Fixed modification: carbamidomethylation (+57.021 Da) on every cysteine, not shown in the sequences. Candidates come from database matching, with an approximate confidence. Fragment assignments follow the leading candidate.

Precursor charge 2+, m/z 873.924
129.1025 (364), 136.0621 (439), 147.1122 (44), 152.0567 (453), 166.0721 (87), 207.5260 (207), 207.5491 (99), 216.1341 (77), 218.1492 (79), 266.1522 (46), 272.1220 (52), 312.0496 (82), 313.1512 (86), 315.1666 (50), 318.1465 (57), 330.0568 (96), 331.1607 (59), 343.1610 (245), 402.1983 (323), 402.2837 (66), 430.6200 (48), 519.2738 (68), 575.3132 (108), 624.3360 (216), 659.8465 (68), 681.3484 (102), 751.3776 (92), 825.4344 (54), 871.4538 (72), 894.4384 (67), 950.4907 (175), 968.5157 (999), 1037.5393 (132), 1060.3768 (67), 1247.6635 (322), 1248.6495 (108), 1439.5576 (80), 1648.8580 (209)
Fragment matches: 129.1025 [y1-H2O]; 147.1122 [y1]; 216.1341 [b2]; 218.1492 [y2]; 313.1512 [b3-H2O]; 315.1666 [y3-H2O]; 331.1607 [b3]; 402.1983 [b4]; 519.2738 [y10-H3PO4²⁺]; 575.3132 [y5]; 624.3360 [y12-H3PO4²⁺]; 681.3484 [b7-H3PO4]; 871.4538 [y8]; 968.5157 [y9]; 1037.5393 [y10-H3PO4]; 1247.6635 [y12-H3PO4]
Candidates:
1. SKDAPIS[Phospho]PPAQKNDAK | high, 99%
Molecular formula: C71H120N21O28P
Calculated mass: 1745.8349 Da
Intensity explained: 52%
Bonds covered: 8 of 15
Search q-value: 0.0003
Protein match: Rho GTPase-activating protein 25 (Arhgap25, Q8BYW1)
Organism: Mus musculus
Measured neutral mass: 1745.833 Da
Order taken from the database: S1-K2, P5-S7, P9-Q11, K12-D14

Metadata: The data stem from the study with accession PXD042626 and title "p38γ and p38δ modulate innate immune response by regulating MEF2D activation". This sample is of Mus musculus origin. Enzyme used for proteolysis: trypsin. Spectra from Q Exactive HF.